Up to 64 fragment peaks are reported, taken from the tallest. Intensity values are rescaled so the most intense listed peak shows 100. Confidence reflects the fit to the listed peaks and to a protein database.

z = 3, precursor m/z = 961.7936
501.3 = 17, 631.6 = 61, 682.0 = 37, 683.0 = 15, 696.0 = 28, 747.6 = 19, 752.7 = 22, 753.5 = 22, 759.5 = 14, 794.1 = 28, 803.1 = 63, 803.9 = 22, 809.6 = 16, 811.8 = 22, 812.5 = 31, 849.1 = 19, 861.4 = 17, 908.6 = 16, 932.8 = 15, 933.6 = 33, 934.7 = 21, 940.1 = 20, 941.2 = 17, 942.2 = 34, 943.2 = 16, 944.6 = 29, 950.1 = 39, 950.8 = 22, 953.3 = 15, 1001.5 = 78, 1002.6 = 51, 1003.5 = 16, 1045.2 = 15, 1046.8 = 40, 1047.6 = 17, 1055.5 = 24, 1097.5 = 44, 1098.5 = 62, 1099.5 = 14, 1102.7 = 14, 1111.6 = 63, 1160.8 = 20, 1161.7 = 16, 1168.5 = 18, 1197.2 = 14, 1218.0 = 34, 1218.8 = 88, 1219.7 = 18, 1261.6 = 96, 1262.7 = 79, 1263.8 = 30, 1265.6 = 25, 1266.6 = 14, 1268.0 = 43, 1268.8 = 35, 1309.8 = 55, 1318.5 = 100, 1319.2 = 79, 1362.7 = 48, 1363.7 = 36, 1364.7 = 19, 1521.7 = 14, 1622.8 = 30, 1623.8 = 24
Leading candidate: TM[Oxidation]TVDVESSYAHALTPYPAEITQSQK
ID confidence: 0.90
Close rivals: -
Modifications: oxidation on M2; Precursor mass error: -1.9 ppm; Bonds covered: 8 of 25; Taxon: Magallana gigas; Precursor neutral mass: 2882.359 Da; Residues whose order the peaks leave open: T1-M2, V6-E7, S8-L14, P16-Y17, P18-K26
Fragment matches:
- y9(2+), 501.3
- y12(2+), 682.0
- b13-H2O(2+), 696.0
- b15(2+), 811.8
- b8-H2O, 861.4
- b17(2+), 942.2
- y9, 1001.5
- y9+i, 1002.6
- y19(2+), 1046.8
- y21(2+), 1160.8
- y22(2+), 1218.0
- y11, 1261.6
- y11+i, 1262.7
- y23(2+), 1268.0
- y24(2+), 1318.5
- y12, 1362.7
- y12+i, 1363.7
- b14, 1521.7
- b15, 1622.8
- b15+i, 1623.8

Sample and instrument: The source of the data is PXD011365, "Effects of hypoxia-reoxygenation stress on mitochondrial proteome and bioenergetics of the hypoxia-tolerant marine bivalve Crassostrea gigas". This sample is of Magallana gigas origin. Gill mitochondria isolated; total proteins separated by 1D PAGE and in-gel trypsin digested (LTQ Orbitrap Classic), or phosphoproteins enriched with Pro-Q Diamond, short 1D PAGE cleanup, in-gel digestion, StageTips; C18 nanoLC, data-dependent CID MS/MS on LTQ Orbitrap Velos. Digestion enzyme: trypsin. MS2 resolution: low (0.5 m/z tolerance).